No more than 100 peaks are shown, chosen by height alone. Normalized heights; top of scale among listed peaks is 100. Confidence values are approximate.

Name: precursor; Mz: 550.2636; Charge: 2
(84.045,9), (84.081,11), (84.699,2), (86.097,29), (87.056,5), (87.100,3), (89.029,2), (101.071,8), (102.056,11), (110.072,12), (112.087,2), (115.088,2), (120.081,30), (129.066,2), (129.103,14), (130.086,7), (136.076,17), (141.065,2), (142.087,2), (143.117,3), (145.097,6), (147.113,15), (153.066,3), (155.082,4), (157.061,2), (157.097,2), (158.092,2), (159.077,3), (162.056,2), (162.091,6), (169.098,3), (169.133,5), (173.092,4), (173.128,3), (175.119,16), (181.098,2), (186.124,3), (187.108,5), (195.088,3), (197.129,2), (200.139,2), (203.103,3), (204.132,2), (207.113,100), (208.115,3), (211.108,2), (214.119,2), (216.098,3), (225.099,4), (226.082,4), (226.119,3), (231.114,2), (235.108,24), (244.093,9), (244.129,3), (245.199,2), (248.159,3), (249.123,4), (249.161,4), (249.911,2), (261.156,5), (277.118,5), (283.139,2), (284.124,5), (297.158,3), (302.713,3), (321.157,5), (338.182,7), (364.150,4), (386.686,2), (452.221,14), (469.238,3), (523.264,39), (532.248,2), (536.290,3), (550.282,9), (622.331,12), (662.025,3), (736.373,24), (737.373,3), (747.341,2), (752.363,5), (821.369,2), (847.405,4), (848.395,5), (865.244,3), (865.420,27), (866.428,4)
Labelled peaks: {"175.12": "y1", "338.18": "y2", "452.22": "y3", "523.26": "y4", "622.33": "y5", "736.37": "y6", "865.42": "y7", "235.11": "b2", "364.15": "b3", "158.09": "y1-17", "321.16": "y2-17", "847.41": "y7-18", "848.40": "y7-17", "207.11": "a2", "186.12": "int NV-28", "214.12": "int NV", "216.10": "int EN-28", "226.08": "int EN-18", "244.09": "int EN", "249.12": "int FE-28", "277.12": "int FE", "84.05": "E-18 immonium", "87.06": "N immonium", "102.06": "E immonium", "112.09": "R-17 immonium", "120.08": "F immonium", "136.08": "Y immonium", "208.12": "a2 M+1", "737.37": "y6 M+1", "866.43": "y7 M+1"}
Call: SFENVANYR - 99%
Chemical formula: C48H70N14O16
Precursor mass error: +2.9 ppm
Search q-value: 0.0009
Species: Caenorhabditis elegans
Observed mass: 1098.513 Da
Residues whose order the peaks leave open: S1-F2

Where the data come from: Organisms in this study: Caenorhabditis elegans and Homo sapiens. Peptides were generated by digestion with trypsin. MS2 spectra: HCD, acquired on Q Exactive HF.